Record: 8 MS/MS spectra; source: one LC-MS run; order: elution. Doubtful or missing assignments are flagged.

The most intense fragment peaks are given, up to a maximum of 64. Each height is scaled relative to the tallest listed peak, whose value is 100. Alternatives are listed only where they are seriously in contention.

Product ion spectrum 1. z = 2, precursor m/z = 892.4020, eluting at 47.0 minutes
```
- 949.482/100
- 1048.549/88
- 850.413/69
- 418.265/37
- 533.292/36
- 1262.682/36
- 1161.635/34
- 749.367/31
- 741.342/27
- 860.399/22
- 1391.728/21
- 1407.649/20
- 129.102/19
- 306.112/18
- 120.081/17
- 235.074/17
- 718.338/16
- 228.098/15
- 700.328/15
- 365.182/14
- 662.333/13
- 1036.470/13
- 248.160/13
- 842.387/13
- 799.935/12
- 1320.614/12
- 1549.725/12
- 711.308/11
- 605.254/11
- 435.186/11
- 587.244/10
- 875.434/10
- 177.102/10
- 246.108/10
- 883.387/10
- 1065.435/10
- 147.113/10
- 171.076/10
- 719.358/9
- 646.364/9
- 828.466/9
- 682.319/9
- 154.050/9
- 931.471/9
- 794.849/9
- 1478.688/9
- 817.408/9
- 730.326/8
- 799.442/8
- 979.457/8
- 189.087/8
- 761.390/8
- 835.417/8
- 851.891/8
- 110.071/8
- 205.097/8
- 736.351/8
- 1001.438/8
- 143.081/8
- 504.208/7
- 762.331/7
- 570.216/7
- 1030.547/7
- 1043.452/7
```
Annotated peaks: 110.071 [immonium H] | 120.081 [immonium F] | 171.076 [b2-64] | 235.074 [b2] | 306.112 [b3] | 741.342 [y6] | 762.331 [b15^2+] | 842.387 [y7] | 860.399 [precursor-64^2+] | 883.387 [precursor-18^2+] | 979.457 [y8] | 1036.470 [y9] | 1043.452 [b11] | 1320.614 [y12] | 1407.649 [y13] | 1478.688 [y14] | 1549.725 [y15]
Candidates, best first:
- SM[Oxidation]AASGNLGHTPFVDEL with a sodium ion in place of a proton (+21.982 Da); the site is not settled (highly likely)

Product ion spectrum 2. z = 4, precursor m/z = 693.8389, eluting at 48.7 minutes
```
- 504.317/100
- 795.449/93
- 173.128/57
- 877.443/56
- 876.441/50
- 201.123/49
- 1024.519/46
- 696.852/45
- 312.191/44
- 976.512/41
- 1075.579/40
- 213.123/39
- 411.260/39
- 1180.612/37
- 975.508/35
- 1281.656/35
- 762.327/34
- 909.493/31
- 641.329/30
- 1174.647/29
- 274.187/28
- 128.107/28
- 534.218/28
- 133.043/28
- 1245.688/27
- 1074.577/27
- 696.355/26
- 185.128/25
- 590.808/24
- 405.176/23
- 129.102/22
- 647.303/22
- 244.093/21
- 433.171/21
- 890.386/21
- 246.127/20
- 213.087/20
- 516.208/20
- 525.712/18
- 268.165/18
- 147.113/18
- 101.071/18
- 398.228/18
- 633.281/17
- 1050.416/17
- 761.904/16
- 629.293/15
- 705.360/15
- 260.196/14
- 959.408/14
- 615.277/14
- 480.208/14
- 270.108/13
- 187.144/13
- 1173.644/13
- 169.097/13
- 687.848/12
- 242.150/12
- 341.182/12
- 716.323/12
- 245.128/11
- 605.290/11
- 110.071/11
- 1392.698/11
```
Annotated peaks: 101.071 [immonium Q] | 110.071 [immonium H] | 129.102 [y1-18] | 133.043 [immonium C(cam)] | 147.113 [y1] | 173.128 [a2] | 201.123 [b2] | 213.087 [int. PN[Deamidated]] | 242.150 [int. IQ] | 244.093 [int. DQ] | 245.128 [int. PF] | 260.196 [y2] | 270.108 [int. PN[Deamidated]G] | 398.228 [y7^2+] | 433.171 [int. PN[Deamidated]GY] | 504.317 [y4] | 534.218 [int. PN[Deamidated]GYT] | 590.808 [y11^2+] | 605.290 [a6] | 615.277 [b6-18] | 633.281 [b6] | 641.329 [y12^2+] | 647.303 [int. PN[Deamidated]GYTL] | 696.355 [y13-18^2+] | 696.852 [y13-17^2+] | 705.360 [y13^2+] | 716.323 [b7-18] | 761.904 [y14^2+] | 795.449 [y7] | 909.493 [y8] | 1024.519 [y9] | 1180.612 [y11] | 1281.656 [y12] | 1392.698 [y13-17]
Candidates, best first:
- VTPN[Deamidated]GYTLDQC[Carbamidomethyl]IQTGVDNPGHPFIK (highly likely)
PTMs: deamidation on N4 and carbamidomethylation on C11 | Chemical formula: C122H186N32O40S | Mass error: +1.4 ppm | Explained intensity: 55% | Bond coverage: 12 of 24

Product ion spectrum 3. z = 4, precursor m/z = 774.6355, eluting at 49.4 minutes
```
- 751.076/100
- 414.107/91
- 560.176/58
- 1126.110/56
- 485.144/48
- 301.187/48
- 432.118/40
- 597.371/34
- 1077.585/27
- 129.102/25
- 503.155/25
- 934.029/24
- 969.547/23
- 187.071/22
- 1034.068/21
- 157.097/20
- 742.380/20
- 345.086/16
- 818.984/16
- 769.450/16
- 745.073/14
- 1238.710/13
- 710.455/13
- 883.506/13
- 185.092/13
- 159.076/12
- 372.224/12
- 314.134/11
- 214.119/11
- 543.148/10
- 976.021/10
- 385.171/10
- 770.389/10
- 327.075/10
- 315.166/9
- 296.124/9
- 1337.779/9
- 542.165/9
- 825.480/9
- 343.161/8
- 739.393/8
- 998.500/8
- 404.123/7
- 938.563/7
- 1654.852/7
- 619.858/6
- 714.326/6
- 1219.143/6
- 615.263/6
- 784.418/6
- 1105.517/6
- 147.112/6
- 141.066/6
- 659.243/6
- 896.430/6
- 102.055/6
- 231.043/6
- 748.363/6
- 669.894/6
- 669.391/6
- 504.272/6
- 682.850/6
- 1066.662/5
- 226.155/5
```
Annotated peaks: 102.055 [immonium E] | 129.102 [y1-18] | 141.066 [int. SA-18] | 147.112 [y1] | 157.097 [int. GV] | 159.076 [int. SA] | 185.092 [int. PS] | 187.071 [int. GE] | 214.119 [int. GVG] | 226.155 [int. PK] | 231.043 [b2] | 296.124 [int. EPS-18] | 301.187 [y3] | 314.134 [int. EPS] | 315.166 [int. SAGV] | 327.075 [b3-18] | 343.161 [int. GVGE] | 345.086 [b3] | 372.224 [y4] | 385.171 [int. PSEA] | 404.123 [a4] | 414.107 [b4-18] | 432.118 [b4] | 485.144 [b5-18] | 503.155 [b5] | 542.165 [b6-18] | 543.148 [b6-17] | 560.176 [b6] | 597.371 [y6] | 615.263 [int. PSEATE] | 619.858 [y12^2+] | 659.243 [b7] | 669.391 [y13^2+] | 669.894 [y13^2+ isotope] | 710.455 [y7] | 751.076 [y22^3+] | 769.450 [y15^2+] | 818.984 [y16^2+] | 825.480 [y8] | 883.506 [y17^2+] | 934.029 [y18^2+] | 938.563 [y9] | 969.547 [y19^2+] | 1034.068 [y20^2+] | 1066.662 [y10] | 1077.585 [y21^2+] | 1126.110 [y22^2+] | 1219.143 [y24^2+] | 1238.710 [y12] | 1337.779 [y13]
Candidates, best first:
- C[Pyro-carbamidomethyl]SNSAGVGEPSEATEVTVVGDKLDIPKAPGK (more likely than not)

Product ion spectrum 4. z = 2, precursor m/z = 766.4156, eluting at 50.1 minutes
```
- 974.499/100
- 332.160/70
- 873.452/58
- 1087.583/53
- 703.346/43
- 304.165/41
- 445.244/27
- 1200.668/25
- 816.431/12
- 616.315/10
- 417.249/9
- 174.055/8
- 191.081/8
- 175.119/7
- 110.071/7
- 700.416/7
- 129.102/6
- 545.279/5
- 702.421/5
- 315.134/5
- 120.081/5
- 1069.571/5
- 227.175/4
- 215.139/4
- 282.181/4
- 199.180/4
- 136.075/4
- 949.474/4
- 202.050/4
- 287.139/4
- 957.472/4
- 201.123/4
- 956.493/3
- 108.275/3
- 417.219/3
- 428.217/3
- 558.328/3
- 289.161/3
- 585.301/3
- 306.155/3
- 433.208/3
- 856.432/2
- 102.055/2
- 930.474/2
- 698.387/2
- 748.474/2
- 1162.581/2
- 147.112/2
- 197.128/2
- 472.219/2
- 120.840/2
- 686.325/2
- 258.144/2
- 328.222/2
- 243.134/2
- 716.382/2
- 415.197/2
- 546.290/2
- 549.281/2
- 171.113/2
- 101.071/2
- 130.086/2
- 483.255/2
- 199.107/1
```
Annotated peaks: 101.071 [immonium Q] | 171.113 [int. GI] | 175.119 [y1] | 191.081 [a1] | 197.128 [int. LT-18] | 199.180 [int. LL-28] | 201.123 [int. IS] | 215.139 [int. LT] | 227.175 [int. LL] | 258.144 [int. GIS] | 289.161 [y2] | 304.165 [a2] | 328.222 [int. LLT] | 332.160 [b2] | 417.219 [y3] | 417.249 [a3] | 445.244 [b3] | 545.279 [y4] | 558.328 [b4] | 616.315 [y5] | 686.325 [y6-17] | 698.387 [b6-18] | 703.346 [y6] | 816.431 [y7] | 856.432 [y8-17] | 873.452 [y8] | 956.493 [y9-18] | 957.472 [y9-17] | 974.499 [y9] | 1069.571 [y10-18] | 1087.583 [y10] | 1200.668 [y11]
Candidates, best first:
- W[Dioxidation]LLLTGISAQQNR (highly likely)
PTMs: dioxidation on W1 | Chemical formula: C67H110N20O21 | Mass error: +0.8 ppm | Explained intensity: 83% | Bond coverage: 11 of 12

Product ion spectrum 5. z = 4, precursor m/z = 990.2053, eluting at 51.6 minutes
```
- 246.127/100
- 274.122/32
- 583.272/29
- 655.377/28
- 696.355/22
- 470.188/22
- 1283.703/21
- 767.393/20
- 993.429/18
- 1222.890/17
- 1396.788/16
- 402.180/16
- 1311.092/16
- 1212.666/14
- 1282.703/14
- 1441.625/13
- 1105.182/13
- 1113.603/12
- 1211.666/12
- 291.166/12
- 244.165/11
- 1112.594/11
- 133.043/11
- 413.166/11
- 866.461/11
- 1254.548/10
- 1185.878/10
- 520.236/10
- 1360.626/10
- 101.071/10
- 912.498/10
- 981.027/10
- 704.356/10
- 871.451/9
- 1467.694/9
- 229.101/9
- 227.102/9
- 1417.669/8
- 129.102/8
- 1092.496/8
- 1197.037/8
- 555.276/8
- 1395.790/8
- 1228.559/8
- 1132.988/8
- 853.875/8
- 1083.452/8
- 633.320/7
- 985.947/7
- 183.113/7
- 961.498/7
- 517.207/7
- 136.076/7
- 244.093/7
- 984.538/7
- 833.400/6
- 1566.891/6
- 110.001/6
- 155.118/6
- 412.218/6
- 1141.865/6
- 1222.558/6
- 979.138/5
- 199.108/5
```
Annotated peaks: 101.071 [immonium Q] | 129.102 [y1-18] | 133.043 [a1] | 136.076 [immonium Y] | 244.093 [int. QD] | 246.127 [a2] | 274.122 [b2] | 291.166 [y3] | 402.180 [b3] | 517.207 [b4] | 520.236 [y5] | 633.320 [y6] | 704.356 [y7] | 833.400 [y8] | 853.875 [y15^2+] | 993.429 [y9] | 1083.452 [y19^2+] | 1092.496 [y10] | 1132.988 [y20^2+] | 1185.878 [y31^3+] | 1197.037 [y21^2+] | 1222.890 [b31^3+] | 1228.559 [y32^3+] | 1254.548 [y22^2+] | 1311.092 [y23^2+] | 1360.626 [y24^2+] | 1441.625 [y13] | 1467.694 [y26^2+]
Candidates, best first:
- C[Carbamidomethyl]LQDQNTYTLVIDKVNTEDHQGEYVC[Carbamidomethyl]EALNDSGK with an M+1 precursor (almost certain)
PTMs: carbamidomethylation on C1 and carbamidomethylation on C26 | Chemical formula: C165H258N46O63S2 | Explained intensity: 49% | Bond coverage: 19 of 33

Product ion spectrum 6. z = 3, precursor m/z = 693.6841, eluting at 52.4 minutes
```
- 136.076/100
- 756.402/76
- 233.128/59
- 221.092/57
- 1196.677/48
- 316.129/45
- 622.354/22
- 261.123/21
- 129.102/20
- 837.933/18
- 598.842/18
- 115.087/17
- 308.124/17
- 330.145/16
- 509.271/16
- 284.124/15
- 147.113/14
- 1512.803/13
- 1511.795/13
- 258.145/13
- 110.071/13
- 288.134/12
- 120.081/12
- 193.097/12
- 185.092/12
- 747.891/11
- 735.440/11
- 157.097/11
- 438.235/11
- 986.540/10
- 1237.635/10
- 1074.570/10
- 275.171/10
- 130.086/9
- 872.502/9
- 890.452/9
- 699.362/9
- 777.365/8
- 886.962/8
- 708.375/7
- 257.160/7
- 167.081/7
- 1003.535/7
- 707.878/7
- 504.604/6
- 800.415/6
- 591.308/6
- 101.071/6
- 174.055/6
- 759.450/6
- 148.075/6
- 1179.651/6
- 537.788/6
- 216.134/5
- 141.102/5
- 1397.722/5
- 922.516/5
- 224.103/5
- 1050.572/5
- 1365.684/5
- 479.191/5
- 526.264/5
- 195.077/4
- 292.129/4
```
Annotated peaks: 101.071 [immonium Q] | 110.071 [immonium H] | 129.102 [y1-18] | 130.086 [y1-17] | 136.076 [immonium Y] | 147.113 [y1] | 157.097 [int. SP-28] | 167.081 [int. SP-18] | 185.092 [int. SP] | 193.097 [a2] | 221.092 [b2] | 233.128 [int. PY-28] | 257.160 [y2-18] | 258.145 [y2-17] | 261.123 [int. PY] | 275.171 [y2] | 288.134 [int. PW[Dioxidation]-28] | 292.129 [int. YQ] | 308.124 [b3] | 316.129 [int. PW[Dioxidation]] | 438.235 [y3] | 479.191 [int. YPW[Dioxidation]] | 509.271 [y4] | 526.264 [int. PW[Dioxidation]PL] | 591.308 [y14^3+] | 598.842 [y10^2+] | 622.354 [y5] | 699.362 [y11-17^2+] | 707.878 [y11^2+] | 708.375 [y11^2+ isotope] | 735.440 [y6] | 747.891 [y12-17^2+] | 756.402 [y12^2+] | 777.365 [int. PW[Dioxidation]PLNH] | 837.933 [y13^2+] | 872.502 [y7] | 986.540 [y8] | 1179.651 [y10-17] | 1196.677 [y10] | 1397.722 [y11-17] | 1511.795 [y12] | 1512.803 [y12 isotope]
Candidates, best first:
- YGSPYPW[Dioxidation]PLNHILAYQK (highly likely)
PTMs: dioxidation on W7 | Chemical formula: C100H139N23O26 | Mass error: +2.1 ppm | Explained intensity: 82% | Bond coverage: 14 of 16

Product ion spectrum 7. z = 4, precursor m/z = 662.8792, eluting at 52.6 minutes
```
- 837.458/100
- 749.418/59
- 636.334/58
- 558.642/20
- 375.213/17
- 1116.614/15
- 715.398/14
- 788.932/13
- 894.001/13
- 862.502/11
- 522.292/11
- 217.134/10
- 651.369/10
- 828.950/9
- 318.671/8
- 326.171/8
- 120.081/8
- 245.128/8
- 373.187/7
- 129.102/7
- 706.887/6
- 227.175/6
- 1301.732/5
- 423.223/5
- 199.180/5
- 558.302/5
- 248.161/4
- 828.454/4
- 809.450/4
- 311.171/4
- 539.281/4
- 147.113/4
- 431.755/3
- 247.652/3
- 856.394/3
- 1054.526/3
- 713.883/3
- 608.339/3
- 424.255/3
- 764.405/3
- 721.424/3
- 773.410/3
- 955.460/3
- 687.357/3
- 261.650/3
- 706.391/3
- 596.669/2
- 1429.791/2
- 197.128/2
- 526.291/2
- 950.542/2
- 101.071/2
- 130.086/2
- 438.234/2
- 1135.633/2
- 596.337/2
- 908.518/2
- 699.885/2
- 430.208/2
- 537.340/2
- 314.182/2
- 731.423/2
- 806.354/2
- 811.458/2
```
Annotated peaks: no assignments
Candidates, best first: not identified

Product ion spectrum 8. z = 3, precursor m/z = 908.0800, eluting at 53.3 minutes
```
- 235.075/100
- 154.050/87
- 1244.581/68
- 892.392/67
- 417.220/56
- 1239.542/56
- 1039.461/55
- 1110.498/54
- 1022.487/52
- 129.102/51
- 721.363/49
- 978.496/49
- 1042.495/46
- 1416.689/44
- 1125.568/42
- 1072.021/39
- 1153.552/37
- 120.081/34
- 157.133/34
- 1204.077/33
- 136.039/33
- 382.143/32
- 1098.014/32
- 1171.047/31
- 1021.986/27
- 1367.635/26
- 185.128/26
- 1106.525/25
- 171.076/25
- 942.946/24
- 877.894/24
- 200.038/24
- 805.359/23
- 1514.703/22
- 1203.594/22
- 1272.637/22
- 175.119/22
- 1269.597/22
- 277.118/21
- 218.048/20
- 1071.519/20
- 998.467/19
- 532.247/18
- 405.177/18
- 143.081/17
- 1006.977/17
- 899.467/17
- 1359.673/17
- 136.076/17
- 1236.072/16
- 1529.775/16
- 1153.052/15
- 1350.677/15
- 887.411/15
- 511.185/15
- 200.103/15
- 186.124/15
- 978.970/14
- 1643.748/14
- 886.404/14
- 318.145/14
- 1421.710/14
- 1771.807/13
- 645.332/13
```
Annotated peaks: 120.081 [immonium F] | 171.076 [b2-64] | 175.119 [y1] | 200.103 [int. QA] | 235.075 [b2] | 277.118 [int. FE] | 318.145 [b3-64] | 382.143 [b3] | 405.177 [int. FEQ] | 417.220 [y3] | 511.185 [b4] | 532.247 [y4] | 645.332 [y5] | 805.359 [y6] | 877.894 [y14-17^2+] | 886.404 [y14^2+] | 892.392 [y7] | 942.946 [y15^2+] | 998.467 [y16-17^2+] | 1006.977 [y16^2+] | 1039.461 [y8] | 1042.495 [y17^2+] | 1098.014 [y18-17^2+] | 1106.525 [y18^2+] | 1110.498 [y9] | 1171.047 [y19^2+] | 1236.072 [y20-17^2+] | 1239.542 [y10] | 1244.581 [y20^2+] | 1367.635 [y11] | 1514.703 [y12] | 1643.748 [y13] | 1771.807 [y14]
Candidates, best first:
- SM[Oxidation]FEQAQIQEFKEAFSC[Carbamidomethyl]IDQNR (almost certain)
PTMs: oxidation on M2 and carbamidomethylation on C17 | Chemical formula: C116H176N32O40S2 | Mass error: +0.7 ppm | Explained intensity: 53% | Bond coverage: 19 of 21

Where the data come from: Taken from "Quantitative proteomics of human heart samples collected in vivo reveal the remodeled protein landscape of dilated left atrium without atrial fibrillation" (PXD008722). The sample was prepared from Homo sapiens. Experimental condition: material: right atrium biopsy; clinical group: mitral valve regurgitation; fraction: 7. enzyme=trypsin. How were the spectra acquired? On Q Exactive, using HCD.